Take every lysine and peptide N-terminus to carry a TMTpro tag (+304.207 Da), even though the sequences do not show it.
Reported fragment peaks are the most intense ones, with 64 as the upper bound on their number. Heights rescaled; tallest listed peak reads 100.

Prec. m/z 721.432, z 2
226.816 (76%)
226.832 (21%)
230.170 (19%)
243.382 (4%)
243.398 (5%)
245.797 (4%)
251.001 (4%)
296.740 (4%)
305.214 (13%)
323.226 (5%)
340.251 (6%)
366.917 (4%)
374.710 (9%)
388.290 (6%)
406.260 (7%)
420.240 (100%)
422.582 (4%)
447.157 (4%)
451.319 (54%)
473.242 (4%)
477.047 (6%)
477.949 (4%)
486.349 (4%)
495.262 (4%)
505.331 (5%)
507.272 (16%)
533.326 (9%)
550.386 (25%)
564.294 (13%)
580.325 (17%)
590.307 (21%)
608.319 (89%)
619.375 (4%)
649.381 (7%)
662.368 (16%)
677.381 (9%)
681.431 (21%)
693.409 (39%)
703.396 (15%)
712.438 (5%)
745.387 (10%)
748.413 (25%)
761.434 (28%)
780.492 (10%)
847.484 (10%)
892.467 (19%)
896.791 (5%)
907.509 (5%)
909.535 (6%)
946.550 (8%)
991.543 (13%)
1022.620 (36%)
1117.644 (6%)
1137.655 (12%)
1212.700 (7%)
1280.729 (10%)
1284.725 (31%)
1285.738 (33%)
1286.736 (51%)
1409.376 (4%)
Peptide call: N[+0.9840]LEVMVK
How sure: firm
PTMs: deamidation on N1; Calculated mass: 1440.8507 Da; Explained intensity: 36%; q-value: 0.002
Matched peaks: 420.24 b1, 451.32 y1, 1022.62 y6, 761.43 b4, 550.39 y2, 681.43 y3, 892.47 b5, 662.37 b3, 305.21 cleaved tag, 991.54 b6, 780.49 y4, 533.33 b2, 909.54 y5, 505.33 a2, 473.24 int. LEVM

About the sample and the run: Protease for the digest: trypsin. The data come from Orbitrap Fusion Lumos.